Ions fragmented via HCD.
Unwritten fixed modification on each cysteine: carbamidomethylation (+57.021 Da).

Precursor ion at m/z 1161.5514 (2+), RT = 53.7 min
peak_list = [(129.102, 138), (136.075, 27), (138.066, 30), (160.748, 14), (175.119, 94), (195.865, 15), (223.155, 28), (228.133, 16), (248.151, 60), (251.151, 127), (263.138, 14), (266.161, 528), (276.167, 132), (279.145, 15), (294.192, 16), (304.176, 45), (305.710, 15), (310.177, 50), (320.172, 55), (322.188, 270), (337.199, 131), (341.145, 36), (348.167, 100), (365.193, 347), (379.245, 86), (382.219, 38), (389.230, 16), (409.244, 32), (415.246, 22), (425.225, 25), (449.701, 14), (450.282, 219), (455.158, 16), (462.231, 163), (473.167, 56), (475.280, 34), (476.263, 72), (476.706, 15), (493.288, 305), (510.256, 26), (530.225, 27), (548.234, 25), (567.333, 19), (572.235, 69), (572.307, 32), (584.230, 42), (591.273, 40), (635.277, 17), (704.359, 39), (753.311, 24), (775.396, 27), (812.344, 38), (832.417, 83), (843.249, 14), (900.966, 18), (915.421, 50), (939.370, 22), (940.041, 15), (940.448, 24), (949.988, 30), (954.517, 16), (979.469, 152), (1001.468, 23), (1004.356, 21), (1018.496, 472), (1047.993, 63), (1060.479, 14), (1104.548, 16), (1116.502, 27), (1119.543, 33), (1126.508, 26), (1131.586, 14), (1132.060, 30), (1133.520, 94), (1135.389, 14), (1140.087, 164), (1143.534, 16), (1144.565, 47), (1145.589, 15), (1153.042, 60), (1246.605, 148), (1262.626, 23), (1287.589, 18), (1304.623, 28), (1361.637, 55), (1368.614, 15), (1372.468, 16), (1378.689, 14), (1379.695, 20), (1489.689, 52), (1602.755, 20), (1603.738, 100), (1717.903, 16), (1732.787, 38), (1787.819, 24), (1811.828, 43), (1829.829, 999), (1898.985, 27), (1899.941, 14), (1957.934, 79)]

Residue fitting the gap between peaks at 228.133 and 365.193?
Observed difference: 137.060. Matching residue: histidine (H). Residue mass: 137.059.

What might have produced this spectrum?
  [+43.0058]-ALHKPENQDIDWGALEGETR: 90%

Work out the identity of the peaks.
175.12 = y1, 223.16 = internal LH-CO, 228.13 = b2, 251.15 = internal LH, 266.16 = internal HK, 276.17 = y2, 337.20 = a3, 341.15 = internal PEN, 365.19 = b3, 379.25 = internal LHK, 462.23 = y4, 475.28 = b4-H2O, 476.26 = b4-NH3, 493.29 = b4, 530.23 = internal DIDW, 584.23 = internal PENQD, 591.27 = y5, 704.36 = y6, 775.40 = y7, 832.42 = y8, 915.42 = y16++, 979.47 = y17++, 1001.47 = y9-NH3, 1018.50 = y9, 1047.99 = y18++, 1104.55 = y19++, 1116.50 = y10-NH3, 1133.52 = y10, 1153.04 = prec-NH3++, 1246.61 = y11, 1287.59 = b11-NH3, 1304.62 = b11, 1361.64 = y12, 1489.69 = y13, 1603.74 = y14, 1732.79 = y15, 1811.83 = y16-H2O, 1829.83 = y16, 1957.93 = y17

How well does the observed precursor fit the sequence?
Taking 1161.5591 as the calculated m/z, the error equals -6.6 ppm.

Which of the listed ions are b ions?
b2, b3, b4 and b11.

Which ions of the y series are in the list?
y1, y2, y4, y5, y6, y7, y8, y9, y10, y11, y12, y13, y14, y15, y16, y17, y18 and y19.

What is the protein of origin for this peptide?
Plastin-2 (LCP1, P13796), residues 376 to 395.